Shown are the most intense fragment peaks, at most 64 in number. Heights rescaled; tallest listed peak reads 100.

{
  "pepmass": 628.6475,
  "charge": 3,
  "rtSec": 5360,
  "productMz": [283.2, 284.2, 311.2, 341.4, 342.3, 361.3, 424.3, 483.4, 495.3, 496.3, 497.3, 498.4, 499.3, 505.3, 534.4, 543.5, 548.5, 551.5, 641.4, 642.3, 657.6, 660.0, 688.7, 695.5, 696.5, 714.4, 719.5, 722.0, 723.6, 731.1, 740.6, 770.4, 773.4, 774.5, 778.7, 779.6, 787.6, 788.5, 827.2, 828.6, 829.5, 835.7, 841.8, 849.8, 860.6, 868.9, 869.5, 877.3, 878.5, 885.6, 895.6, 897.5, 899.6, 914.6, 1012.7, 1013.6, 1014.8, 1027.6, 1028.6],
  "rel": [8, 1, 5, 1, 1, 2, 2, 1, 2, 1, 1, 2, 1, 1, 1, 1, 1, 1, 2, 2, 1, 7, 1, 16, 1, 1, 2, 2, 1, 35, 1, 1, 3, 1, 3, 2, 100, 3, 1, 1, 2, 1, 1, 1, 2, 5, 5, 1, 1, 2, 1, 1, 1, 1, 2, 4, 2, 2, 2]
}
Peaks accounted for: 660.0 y10²⁺, 695.5 y11²⁺ +A, 731.1 y12²⁺ +A, 787.6 y13²⁺ +L, 868.9 y14²⁺ +Y, 311.2 b2 +FY, 424.3 b3 +L, 495.3 b4 +A, 778.7 y13-H2O²⁺, 283.2 a2
First choice: FYLAAVYEETRQHEK (high, 99%)
Modified residues: none; Theoretical neutral mass: 1882.9214 Da; Share of listed intensity explained: 70%; Bond coverage: 5 of 14; Protein's organism: Bdellovibrio bacteriovorus; Neutral mass: 1882.921 Da

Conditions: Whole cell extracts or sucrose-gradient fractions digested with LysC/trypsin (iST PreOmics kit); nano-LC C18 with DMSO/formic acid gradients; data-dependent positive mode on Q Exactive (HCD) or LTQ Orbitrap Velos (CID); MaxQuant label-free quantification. Conditions of this sample: organism: Bdellovibrio bacteriovorus; material: cells; extract: sucrose gradient top fraction (soluble cytosolic proteins); method: LTQ Orbitrap Velos, CID, 120 min stepped gradient. Cleavage enzyme: trypsin. MS/MS fragmentation: CID. Fragments were measured at unit resolution, so match them within 0.5 m/z.